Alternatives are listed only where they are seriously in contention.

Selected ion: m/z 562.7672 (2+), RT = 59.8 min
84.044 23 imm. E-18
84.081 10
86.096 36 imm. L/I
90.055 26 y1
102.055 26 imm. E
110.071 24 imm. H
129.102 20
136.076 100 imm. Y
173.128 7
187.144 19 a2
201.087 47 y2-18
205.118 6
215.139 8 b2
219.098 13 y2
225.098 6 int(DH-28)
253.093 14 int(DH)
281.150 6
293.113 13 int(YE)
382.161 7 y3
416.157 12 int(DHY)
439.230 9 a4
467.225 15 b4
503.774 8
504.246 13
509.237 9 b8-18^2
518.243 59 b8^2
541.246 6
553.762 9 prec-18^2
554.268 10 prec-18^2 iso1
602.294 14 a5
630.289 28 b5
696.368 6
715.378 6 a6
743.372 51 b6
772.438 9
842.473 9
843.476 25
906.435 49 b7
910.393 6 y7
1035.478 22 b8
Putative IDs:
1. TLDHYLYEA - secure, 99%
Molecular formula: C52H73N11O17 | Theoretical neutral mass: 1123.5186 Da | Error: +1.1 ppm | Share of listed intensity explained: 84% | Backbone bonds with an ion: 6 of 8 | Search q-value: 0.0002 | Taxon: Homo sapiens | Neutral mass: 1123.520 Da | Stretches of unproven order: T1-L2, D3-H4

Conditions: Species: Homo sapiens. The sample: run type: fraction series; strain: SK-N-MC expressing HLA-A*02:01; material: cells; health: Ewing sarcoma; treatment: interferon gamma; dose: 100 IU/mL; time: 24 h; extract: HLA class I peptides (bb7.2 immunoprecipitation); fraction: 9. No protease was used to prepare these peptides. Data were collected with HCD fragmentation on Orbitrap Fusion.